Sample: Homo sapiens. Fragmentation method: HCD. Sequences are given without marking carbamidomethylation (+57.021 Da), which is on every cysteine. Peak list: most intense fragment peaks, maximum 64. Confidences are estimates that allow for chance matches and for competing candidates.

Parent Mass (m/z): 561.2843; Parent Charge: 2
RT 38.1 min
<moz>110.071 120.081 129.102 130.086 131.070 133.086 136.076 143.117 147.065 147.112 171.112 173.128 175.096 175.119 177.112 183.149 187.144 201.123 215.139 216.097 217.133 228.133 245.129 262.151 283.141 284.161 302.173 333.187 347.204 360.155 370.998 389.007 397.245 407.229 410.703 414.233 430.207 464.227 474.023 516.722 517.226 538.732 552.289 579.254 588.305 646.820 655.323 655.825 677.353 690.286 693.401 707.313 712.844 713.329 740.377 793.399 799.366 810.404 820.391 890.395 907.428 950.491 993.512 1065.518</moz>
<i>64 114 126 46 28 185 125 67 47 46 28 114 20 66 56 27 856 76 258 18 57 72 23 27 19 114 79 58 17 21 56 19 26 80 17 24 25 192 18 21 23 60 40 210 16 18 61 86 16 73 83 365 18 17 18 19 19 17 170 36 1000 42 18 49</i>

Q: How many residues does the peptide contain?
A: The peptide is 10 residues long.

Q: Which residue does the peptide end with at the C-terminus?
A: Residue: arginine (R).

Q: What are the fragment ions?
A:
173.13  int(LS-CO)
175.12  y1
187.14  a2
201.12  int(LS)
215.14  b2
262.15  y2
284.16  b3-H2O
302.17  b3
333.19  y3
397.25  b4-H2O
410.70  y7^2
464.23  y4
579.25  y5
690.29  y6-NH3
707.31  y6
820.39  y7
890.40  y8-NH3
907.43  y8

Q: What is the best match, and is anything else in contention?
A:
#1 TLSLQDMASR [0.99]

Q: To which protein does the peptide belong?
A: COP9 signalosome complex subunit 3 (COPS3, Q9UNS2), residues 316 to 325.

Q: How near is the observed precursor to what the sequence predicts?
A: Calculation gives m/z 561.2846, hence an error of -0.5 ppm.

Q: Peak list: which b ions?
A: b2 and b3.

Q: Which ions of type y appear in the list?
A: y1, y2, y3, y4, y5, y6, y7 and y8.